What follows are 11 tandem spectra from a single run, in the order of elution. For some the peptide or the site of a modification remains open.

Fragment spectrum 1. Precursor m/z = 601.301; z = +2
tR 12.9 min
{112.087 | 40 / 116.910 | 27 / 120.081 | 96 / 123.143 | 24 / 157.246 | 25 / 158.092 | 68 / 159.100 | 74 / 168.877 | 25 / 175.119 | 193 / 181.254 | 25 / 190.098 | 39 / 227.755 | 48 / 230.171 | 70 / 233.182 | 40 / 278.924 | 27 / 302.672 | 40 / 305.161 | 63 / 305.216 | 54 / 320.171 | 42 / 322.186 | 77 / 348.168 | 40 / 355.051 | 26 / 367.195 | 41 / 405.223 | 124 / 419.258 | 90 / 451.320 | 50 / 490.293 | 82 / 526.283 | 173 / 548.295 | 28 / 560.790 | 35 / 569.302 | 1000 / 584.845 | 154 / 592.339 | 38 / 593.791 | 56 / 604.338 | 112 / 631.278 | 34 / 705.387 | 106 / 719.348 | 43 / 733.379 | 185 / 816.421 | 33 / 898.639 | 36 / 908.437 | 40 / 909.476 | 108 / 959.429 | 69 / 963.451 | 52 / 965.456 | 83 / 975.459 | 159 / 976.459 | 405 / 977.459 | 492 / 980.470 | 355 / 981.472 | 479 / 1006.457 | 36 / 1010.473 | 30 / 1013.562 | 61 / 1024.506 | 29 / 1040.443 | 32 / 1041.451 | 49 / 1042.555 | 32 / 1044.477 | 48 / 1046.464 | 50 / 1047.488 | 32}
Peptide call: (tmtpro)-NANEM(ox)FR
Certainty: 85%
Mods: a TMTpro tag on the N-terminus and oxidation on M5 | Chemical formula: C44[13C]7H81N13[15N]2O16S
Interpreted peaks: 112.087 Imm-R-NH3, 120.081 Imm-F, 158.092 y1-NH3, 175.119 y1, 305.161 y2-NH3, 305.216 cleaved tag, 322.186 y2, 405.223 y3-CH4SO, 419.258 b1, 490.293 b2, 569.302 precursor-CH4SO 2+, 604.338 b3, 705.387 a4, 719.348 y6-CH4SO, 733.379 b4, 816.421 b5-CH4SO

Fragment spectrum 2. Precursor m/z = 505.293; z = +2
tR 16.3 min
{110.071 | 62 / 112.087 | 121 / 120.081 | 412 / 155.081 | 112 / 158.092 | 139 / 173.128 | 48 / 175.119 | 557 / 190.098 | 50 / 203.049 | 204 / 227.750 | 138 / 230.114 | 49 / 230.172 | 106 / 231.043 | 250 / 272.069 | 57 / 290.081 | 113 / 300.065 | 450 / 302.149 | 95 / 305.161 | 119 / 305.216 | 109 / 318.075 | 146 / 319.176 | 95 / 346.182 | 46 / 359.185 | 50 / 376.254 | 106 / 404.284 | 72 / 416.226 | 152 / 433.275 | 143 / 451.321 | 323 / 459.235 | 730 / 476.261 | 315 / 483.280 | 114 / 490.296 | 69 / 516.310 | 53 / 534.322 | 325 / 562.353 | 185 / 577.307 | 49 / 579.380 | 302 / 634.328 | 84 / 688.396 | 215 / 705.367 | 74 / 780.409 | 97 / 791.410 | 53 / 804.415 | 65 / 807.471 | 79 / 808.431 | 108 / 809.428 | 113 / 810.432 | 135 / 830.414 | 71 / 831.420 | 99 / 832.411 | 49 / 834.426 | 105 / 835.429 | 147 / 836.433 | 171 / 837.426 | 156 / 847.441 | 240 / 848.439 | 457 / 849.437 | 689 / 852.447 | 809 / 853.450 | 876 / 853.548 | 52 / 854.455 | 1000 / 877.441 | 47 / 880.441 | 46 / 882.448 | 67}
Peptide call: (tmtpro)-AGTPGFR
Certainty: 80%
Interpreted peaks: 112.087 Imm-R-NH3, 120.081 Imm-F, 158.092 y1-NH3, 175.119 y1, 302.149 internal PGF, 305.161 y2-NH3, 305.216 cleaved tag, 376.254 b1, 433.275 b2, 459.235 y4-NH3, 476.261 y4, 516.310 b3-H2O, 534.322 b3, 577.307 y5, 634.328 y6, 688.396 b5

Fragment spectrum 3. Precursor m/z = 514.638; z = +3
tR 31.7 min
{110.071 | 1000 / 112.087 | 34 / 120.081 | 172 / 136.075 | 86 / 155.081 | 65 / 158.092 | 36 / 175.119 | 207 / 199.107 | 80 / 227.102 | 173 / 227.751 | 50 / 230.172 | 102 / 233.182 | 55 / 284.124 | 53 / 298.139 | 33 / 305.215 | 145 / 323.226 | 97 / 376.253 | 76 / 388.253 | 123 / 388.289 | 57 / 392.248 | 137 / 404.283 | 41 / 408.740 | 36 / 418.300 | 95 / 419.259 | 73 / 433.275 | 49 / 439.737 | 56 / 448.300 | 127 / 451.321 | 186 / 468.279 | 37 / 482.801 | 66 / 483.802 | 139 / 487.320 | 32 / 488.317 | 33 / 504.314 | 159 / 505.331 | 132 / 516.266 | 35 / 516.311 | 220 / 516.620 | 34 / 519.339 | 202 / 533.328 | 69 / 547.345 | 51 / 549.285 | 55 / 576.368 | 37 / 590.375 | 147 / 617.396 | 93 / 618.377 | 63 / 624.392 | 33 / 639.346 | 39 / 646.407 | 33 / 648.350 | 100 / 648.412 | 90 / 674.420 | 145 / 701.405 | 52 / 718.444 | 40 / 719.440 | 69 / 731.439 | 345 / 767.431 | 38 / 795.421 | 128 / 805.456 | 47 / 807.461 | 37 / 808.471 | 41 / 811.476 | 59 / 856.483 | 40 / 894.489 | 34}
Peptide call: not identified

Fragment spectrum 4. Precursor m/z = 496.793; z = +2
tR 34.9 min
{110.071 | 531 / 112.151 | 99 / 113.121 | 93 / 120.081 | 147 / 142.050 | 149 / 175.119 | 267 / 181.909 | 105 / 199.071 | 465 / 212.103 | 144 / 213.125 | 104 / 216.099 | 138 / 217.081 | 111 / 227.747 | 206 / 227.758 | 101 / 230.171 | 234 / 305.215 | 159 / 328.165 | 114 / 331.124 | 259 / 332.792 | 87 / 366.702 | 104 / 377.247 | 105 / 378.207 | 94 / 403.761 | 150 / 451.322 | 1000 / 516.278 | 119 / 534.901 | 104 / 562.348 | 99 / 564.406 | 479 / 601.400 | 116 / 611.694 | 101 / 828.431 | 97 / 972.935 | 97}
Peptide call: unidentified

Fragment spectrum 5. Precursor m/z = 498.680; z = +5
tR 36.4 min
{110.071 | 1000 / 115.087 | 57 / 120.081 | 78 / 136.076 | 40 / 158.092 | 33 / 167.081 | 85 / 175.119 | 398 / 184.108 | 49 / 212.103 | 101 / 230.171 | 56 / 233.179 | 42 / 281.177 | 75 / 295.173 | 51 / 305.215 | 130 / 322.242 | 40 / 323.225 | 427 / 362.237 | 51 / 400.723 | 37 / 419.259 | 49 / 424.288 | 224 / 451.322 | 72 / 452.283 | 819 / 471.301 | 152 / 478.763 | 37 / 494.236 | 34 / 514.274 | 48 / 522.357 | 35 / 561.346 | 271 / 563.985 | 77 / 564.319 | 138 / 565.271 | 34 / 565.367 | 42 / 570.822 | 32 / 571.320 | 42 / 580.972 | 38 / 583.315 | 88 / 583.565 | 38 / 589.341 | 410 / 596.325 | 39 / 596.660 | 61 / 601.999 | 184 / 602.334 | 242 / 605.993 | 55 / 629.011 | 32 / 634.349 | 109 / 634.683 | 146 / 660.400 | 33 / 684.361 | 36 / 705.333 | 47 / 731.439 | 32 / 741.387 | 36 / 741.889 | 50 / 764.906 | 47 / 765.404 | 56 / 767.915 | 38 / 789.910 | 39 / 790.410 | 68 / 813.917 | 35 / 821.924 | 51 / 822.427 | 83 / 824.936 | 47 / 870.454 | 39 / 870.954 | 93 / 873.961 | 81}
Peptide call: no reliable match

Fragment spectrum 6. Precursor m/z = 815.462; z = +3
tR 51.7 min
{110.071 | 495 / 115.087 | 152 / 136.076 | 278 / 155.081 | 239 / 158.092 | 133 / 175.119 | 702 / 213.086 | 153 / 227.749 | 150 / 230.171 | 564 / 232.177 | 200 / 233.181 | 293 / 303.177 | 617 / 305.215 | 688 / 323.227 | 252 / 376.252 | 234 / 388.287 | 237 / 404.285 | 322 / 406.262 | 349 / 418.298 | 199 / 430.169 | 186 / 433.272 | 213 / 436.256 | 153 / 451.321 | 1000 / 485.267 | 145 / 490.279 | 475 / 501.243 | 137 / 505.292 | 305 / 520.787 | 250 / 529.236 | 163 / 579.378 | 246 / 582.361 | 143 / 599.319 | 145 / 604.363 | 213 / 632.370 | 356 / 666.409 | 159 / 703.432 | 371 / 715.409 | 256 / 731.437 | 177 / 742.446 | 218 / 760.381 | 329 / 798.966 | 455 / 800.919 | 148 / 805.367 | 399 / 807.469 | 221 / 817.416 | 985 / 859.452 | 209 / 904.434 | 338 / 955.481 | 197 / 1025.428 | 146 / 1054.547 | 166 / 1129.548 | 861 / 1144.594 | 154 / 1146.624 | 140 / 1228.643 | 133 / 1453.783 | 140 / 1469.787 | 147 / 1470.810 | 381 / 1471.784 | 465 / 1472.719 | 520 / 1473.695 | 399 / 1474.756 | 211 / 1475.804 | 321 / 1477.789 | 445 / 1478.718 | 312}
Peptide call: unassigned

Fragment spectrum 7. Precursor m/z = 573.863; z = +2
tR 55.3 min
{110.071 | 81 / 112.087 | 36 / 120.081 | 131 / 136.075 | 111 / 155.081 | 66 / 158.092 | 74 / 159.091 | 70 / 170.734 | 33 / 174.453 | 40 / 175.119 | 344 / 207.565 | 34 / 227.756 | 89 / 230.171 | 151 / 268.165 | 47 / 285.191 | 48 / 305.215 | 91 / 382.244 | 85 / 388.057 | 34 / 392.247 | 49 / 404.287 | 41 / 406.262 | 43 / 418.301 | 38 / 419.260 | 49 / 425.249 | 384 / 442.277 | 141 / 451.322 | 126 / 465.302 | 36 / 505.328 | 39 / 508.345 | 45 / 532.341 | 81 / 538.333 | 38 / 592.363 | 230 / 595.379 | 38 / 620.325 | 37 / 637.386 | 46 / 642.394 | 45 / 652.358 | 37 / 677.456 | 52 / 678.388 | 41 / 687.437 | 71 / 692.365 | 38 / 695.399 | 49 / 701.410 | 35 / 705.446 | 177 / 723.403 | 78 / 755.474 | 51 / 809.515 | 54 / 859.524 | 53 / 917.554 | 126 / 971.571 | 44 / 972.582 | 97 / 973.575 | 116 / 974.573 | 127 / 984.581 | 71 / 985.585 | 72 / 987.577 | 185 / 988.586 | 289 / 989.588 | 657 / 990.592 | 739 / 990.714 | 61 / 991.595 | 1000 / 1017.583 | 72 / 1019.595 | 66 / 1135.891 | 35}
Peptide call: (tmtpro)-SLSLPGLR
Certainty: 85%
Mods: a TMTpro tag on the N-terminus | Chemical formula: C45[13C]7H92N12[15N]2O14
Interpreted peaks: 112.087 Imm-R-NH3, 158.092 y1-NH3, 175.119 y1, 268.165 internal LPG, 305.215 cleaved tag, 392.247 b1, 425.249 y4-NH3, 442.277 y4, 505.328 b2, 538.333 y5-NH3, 592.363 b3, 642.394 y6, 677.456 a4, 687.437 b4-H2O, 705.446 b4, 755.474 y7, 859.524 b6

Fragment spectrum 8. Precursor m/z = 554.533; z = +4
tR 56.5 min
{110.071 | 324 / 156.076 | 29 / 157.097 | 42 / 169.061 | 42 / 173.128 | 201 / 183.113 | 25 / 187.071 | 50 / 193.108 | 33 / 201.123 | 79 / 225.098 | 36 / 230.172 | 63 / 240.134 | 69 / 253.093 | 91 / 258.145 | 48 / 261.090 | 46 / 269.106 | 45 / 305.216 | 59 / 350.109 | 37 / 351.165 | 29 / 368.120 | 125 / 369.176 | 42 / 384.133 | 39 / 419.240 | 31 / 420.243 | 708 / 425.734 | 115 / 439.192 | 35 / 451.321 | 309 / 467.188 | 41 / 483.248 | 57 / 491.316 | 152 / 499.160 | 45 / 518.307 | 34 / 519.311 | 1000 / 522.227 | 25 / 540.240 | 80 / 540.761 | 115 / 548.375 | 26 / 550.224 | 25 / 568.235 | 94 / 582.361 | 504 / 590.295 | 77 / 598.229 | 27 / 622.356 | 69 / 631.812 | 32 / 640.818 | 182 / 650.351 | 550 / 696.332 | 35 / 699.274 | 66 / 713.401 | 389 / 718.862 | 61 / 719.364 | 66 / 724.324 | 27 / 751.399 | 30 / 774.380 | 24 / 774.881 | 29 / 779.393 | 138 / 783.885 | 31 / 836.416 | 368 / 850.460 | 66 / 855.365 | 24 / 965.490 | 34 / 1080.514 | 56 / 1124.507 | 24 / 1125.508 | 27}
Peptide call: (tmtpro)-DVMEGVTVDDHMMK(tmtpro)
Certainty: 99%
Mods: a TMTpro tag on the N-terminus and a TMTpro tag on K14 | Chemical formula: C81[13C]14H157N19[15N]4O30S3
Interpreted peaks: 110.071 Imm-H, 157.097 internal GV, 169.061 internal EG-H2O, 173.128 internal VT-CO, 183.113 internal VT-H2O, 187.071 internal EG, 201.123 internal VT, 225.098 internal DH-CO, 240.134 internal GVT-H2O, 253.093 internal DH, 258.145 internal GVT, 261.090 internal ME, 269.106 internal HM, 305.216 cleaved tag, 368.120 internal DDH, 384.133 internal DHM, 420.243 b1, 425.734 y4 2+, 451.321 y1, 467.188 internal VDDH, 483.248 y5 2+, 491.316 a2, 499.160 internal DDHM, 519.311 b2, 540.761 y6 2+, 582.361 y2, 590.295 y7 2+, 622.356 a3, 631.812 y8-H2O 2+, 640.818 y8 2+, 650.351 b3, 713.401 y3, 718.862 y10 2+, 719.364 y10 2+ iso1, 751.399 a4, 774.380 y11-H2O 2+, 774.881 y11-H2O 2+ iso1, 779.393 b4, 836.416 b5, 850.460 y4, 965.490 y5, 1080.514 y6

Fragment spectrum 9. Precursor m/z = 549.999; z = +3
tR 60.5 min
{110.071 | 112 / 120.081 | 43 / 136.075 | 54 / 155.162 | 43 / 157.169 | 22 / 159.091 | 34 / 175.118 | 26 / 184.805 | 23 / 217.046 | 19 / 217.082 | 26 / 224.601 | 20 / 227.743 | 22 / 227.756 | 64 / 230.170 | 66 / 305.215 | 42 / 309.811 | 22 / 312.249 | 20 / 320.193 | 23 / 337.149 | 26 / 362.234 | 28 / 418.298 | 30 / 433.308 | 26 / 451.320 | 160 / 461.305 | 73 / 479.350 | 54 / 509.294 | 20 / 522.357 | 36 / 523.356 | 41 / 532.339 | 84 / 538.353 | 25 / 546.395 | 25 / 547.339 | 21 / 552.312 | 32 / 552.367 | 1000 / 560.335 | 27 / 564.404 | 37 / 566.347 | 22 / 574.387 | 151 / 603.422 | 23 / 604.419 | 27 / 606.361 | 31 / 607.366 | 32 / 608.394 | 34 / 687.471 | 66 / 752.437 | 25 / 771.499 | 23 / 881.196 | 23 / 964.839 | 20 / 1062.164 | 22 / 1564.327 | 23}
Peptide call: unknown

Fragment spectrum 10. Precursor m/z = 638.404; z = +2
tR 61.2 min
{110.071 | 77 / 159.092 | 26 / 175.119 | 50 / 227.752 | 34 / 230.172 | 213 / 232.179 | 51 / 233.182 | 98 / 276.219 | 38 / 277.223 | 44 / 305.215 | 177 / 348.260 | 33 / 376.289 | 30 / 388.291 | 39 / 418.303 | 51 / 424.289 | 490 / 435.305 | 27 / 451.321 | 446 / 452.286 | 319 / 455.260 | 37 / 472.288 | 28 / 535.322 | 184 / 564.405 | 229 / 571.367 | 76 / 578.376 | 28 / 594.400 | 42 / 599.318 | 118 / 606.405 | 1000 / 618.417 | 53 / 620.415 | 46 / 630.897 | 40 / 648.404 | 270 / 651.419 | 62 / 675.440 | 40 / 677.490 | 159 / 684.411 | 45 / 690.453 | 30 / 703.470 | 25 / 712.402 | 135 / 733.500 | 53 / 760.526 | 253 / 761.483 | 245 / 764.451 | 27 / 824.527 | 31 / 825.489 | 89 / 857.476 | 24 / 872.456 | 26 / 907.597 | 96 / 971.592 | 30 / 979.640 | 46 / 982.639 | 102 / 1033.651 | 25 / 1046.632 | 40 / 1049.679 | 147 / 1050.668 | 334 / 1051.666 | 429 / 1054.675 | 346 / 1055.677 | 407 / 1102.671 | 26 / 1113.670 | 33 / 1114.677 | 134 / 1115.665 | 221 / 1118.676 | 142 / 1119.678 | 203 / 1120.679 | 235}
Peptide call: no confident match

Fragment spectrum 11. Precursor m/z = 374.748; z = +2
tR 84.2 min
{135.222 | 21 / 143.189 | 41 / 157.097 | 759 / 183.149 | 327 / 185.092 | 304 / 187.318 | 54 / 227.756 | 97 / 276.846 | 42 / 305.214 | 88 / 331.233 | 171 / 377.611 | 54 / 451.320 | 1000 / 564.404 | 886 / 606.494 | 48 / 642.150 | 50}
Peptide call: not identified

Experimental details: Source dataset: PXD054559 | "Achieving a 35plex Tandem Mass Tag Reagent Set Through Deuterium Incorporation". Sample origin: Homo sapiens. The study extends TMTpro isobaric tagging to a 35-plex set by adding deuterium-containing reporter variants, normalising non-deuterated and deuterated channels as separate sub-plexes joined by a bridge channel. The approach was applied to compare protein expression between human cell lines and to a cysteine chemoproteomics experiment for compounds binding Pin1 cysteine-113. Experimental condition: material: cells. Cleavage enzyme: trypsin. Fragment ions were generated by HCD.